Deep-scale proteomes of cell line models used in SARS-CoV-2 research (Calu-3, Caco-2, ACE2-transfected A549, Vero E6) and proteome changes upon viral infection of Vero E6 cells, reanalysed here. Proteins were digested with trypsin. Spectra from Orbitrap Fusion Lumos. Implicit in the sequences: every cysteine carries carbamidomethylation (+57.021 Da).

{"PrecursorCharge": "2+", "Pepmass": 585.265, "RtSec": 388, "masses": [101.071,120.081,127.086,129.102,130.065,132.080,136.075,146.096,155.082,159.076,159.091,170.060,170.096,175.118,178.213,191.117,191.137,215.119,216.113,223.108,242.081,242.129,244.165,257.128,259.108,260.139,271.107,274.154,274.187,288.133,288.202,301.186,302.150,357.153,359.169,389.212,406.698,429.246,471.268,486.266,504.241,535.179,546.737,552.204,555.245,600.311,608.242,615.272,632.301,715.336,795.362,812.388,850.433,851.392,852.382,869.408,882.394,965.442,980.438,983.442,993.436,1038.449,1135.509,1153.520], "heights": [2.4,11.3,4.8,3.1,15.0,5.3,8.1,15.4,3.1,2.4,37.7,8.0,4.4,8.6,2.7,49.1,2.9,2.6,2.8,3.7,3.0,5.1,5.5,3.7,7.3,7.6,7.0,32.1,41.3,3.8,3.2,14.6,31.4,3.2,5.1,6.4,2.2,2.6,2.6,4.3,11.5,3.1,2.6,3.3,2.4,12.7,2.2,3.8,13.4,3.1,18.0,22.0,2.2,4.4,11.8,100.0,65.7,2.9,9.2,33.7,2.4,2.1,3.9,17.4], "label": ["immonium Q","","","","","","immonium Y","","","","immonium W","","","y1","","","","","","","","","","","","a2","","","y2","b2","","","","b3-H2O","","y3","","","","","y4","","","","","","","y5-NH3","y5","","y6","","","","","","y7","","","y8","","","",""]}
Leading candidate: WTSYQDDVR 0.99
Formula: C51H72N14O18
Matched intensity: 36%
Residues whose order the peaks leave open: none